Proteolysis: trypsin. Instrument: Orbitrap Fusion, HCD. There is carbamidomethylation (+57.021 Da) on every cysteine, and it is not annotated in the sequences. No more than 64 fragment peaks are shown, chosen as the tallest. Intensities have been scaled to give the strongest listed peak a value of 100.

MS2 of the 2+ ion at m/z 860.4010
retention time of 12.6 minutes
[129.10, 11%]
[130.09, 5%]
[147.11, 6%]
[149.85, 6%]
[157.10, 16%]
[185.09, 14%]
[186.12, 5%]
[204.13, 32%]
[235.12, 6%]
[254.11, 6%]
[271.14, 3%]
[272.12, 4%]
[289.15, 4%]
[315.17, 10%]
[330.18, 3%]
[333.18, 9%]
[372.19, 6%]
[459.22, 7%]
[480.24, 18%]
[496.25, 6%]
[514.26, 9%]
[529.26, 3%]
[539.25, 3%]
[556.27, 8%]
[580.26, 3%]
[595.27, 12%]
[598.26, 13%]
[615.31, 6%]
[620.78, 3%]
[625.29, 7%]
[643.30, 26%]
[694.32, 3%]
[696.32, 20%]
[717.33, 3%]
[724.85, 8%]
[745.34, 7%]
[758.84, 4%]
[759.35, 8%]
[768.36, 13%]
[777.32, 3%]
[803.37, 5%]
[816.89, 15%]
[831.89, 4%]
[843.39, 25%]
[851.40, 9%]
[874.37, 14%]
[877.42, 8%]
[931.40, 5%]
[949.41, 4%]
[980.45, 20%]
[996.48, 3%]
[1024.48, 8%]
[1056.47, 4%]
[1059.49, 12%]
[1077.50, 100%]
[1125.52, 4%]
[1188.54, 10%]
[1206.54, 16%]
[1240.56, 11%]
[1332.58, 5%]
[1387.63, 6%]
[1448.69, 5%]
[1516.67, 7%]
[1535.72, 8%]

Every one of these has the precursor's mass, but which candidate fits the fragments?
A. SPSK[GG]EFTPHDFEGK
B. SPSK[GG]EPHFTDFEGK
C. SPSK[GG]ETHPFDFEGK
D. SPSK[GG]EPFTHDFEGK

B, peptide SPSK[GG]EPHFTDFEGK. Per candidate, the matched b and y ions number 24 for A, 29 for B, 24 for C and 25 for D.

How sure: secure
Peak labels: 147.11 y1; 204.13 y2; 333.18 y3; 480.24 y4; 595.27 y5; 696.32 y6; 843.39 y7; 980.45 y8; 1077.50 y9; 539.25 y9^2+; 1206.54 y10; 1448.69 y11; 724.85 y11^2+; 1535.72 y12; 768.36 y12^2+; 816.89 y13^2+; 185.09 b2; 272.12 b3; 514.26 b4; 643.30 b5; 877.42 b7; 1024.48 b8; 1125.52 b9; 1240.56 b10; 620.78 b10^2+; 1387.63 b11; 694.32 b11^2+; 1516.67 b12; 758.84 b12^2+; 129.10 y1-H2O; 130.09 y1-NH3; 186.12 y2-H2O; 315.17 y3-H2O; 1059.49 y9-H2O; 1188.54 y10-H2O; 759.35 y12-H2O^2+; 254.11 b3-H2O; 496.25 b4-H2O; 625.29 b5-H2O; 157.10 a2; 615.31 a5; 996.48 a8; 851.40 parent-H2O^2+; 235.12 int. PH; 330.18 int. SK[GG]; 372.19 int. K[GG]E; 459.22 int. SK[GG]E; 556.27 int. PSK[GG]E; 598.26 int. PHFTD; 745.34 int. PHFTDF